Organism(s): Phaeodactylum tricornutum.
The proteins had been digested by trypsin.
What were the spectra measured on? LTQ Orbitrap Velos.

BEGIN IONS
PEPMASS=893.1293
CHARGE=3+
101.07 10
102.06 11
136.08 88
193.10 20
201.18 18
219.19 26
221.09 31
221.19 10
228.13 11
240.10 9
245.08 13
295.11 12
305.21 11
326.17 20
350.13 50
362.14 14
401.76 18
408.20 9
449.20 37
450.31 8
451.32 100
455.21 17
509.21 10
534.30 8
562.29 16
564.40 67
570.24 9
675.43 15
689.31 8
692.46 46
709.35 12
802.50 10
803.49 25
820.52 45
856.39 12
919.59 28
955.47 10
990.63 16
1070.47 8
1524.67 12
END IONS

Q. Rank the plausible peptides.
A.
1. GYEVLFM[Oxidation]VDPIDEYAVQQLK[iTRAQ8plex] [99%]

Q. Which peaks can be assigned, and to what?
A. 101.07 Imm-Q; 102.06 Imm-E; 136.08 Imm-Y; 193.10 a2; 221.09 b2; 228.13 internal VQ; 245.08 internal DE; 295.11 internal FM[Oxidation]; 305.21 cleaved tag; 326.17 internal DPI; 350.13 b3; 362.14 internal M[Oxidation]VD; 408.20 internal LFM[Oxidation]; 449.20 b4; 451.32 y1; 455.21 internal PIDE; 509.21 internal FM[Oxidation]VD; 562.29 b5; 564.40 y2; 675.43 y3-NH3; 689.31 internal PIDEYA; 692.46 y3; 709.35 b6; 802.50 y4-H2O; 803.49 y4-NH3; 820.52 y4; 856.39 b7; 919.59 y5; 955.47 b8; 990.63 y6; 1070.47 b9; 1524.67 b13

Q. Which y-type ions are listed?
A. y1, y2, y3, y4, y5 and y6.

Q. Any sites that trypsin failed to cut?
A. It has none.